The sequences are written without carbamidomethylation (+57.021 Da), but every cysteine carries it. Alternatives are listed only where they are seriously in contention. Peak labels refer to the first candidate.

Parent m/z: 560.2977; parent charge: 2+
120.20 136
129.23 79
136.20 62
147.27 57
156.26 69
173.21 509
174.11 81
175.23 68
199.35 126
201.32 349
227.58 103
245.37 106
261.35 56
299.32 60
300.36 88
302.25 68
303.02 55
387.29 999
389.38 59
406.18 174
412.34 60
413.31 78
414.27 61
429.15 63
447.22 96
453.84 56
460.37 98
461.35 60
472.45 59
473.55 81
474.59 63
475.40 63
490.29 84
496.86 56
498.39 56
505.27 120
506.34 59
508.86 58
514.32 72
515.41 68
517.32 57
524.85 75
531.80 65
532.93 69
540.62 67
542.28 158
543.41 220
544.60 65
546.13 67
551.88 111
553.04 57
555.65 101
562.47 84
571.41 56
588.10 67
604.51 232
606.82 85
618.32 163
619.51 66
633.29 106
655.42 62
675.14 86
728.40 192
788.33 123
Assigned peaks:
mz,ion
406.18,y3 +SYH
505.27,y4 +V
618.32,y5 +L
788.33,y7 +GI
460.37,y8(2+) +M
201.32,b2 +TV
173.21,a2
136.20,Y immonium
619.51,y5 M+1
Peptide call: TVMGILVSYH (0.99)
Formula: C51H82N12O14S; Calculated monoisotopic mass: 1118.5794 Da; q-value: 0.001; Protein match: S-arrestin (Sag, P20443); Protein positions: 320-329; Species: Mus musculus; Cleavage: one end was not made by the enzyme

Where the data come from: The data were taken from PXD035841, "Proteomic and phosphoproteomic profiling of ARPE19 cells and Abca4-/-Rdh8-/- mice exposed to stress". The study covers Homo sapiens and Mus musculus. The proteins had been digested by trypsin. Mass spectrometer: Orbitrap Fusion Lumos. Fragmentation method: HCD. Fragment m/z values are accurate only to about 0.5.